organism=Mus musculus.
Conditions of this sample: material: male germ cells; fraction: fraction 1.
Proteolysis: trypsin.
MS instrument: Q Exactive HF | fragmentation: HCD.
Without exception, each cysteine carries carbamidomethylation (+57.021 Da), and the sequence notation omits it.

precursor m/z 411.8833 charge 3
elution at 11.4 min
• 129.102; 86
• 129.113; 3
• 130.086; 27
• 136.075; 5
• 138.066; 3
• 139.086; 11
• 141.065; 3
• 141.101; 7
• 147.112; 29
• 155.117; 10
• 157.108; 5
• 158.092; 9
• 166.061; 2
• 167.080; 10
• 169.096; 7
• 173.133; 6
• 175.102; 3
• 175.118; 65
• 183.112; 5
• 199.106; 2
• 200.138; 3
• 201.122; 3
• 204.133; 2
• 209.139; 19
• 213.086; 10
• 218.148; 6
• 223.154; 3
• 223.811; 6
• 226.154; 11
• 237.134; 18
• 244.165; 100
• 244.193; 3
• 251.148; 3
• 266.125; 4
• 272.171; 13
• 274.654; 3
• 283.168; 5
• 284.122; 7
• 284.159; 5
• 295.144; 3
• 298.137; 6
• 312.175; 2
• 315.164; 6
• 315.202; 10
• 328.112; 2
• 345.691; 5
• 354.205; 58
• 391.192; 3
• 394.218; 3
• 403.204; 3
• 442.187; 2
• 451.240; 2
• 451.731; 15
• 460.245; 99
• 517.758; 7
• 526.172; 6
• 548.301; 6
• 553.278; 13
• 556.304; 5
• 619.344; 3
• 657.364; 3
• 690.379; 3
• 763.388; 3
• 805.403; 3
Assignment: KADPDAAHRPR, probability 99%
Modified residues: none
Calculated monoisotopic mass: 1232.6374 Da
Error: -7.6 ppm
Share of listed intensity explained: 45%
Cleavages seen: 7 of 10
From protein: RNA demethylase ALKBH5 (Alkbh5, Q3TSG4)
Species: Mus musculus
Measured neutral mass: 1232.628 Da
Residues the ladder does not order: P4-D5, H8-R9
Ion assignments:
175.118	y1
272.171	y2
283.168	y4++
354.205	y6++
460.245	y8++
517.758	y9++
553.278	y10++
200.138	b2
315.164	b3
157.108	y1-H2O
158.092	y1-NH3
548.301	y4-NH3
274.654	y4-NH3++
619.344	y5-NH3
690.379	y6-NH3
345.691	y6-NH3++
805.403	y7-NH3
403.204	y7-NH3++
451.240	y8-H2O++
451.731	y8-NH3++
183.112	b2-NH3
298.137	b3-NH3
213.086	internal-DP
284.122	internal-ADP
328.112	internal-DPD
129.113	immonium R